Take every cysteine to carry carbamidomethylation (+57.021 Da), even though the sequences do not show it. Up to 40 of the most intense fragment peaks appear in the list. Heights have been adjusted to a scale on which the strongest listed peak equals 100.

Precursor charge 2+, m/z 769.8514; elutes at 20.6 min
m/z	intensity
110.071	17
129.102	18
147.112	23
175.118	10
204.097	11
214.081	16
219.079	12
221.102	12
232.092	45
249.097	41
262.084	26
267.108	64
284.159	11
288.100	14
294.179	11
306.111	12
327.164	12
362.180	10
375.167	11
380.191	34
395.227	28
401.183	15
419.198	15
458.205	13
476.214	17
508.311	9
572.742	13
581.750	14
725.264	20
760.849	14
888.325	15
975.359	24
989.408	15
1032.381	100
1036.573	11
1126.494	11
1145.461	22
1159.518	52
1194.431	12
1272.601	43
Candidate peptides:
  EHLGLCEEGHMVK | 85%
  something unlisted | 15%
PTMs: only the fixed ones
Molecular formula: C64H103N19O21S2
Error: -8.8 ppm
Explained intensity: 43%
Bond coverage: 5 of 12
From protein: Protein LONG AFTER FAR-RED 3-like (LOC116297301, A0A6P8I8H4)
Location: 432-444
Precursor neutral mass: 1537.688 Da
Stretches of unproven order: E1-H2, G4-L5, C6-H10, M11-V12
Ions assigned: 110.071 [imm H], 129.102 [y(1)-H2O], 147.112 [y(1)], 249.097 [b(2)-H2O], 267.108 [b(2)], 362.180 [b(3)-H2O], 380.191 [b(3)], 419.198 [b(4)-H2O], 572.742 [b(10)-H2O++], 581.750 [b(10)++], 760.849 [parent-H2O++], 989.408 [y(8)], 1159.518 [y(10)], 1272.601 [y(11)]

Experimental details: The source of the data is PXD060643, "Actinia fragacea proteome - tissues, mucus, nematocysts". Source species: Actinia fragacea. Experimental condition: extract: SDT buffer protein extract, trypsin digest. The proteins had been digested by trypsin. Fragmentation by HCD; spectra measured on Q Exactive HF.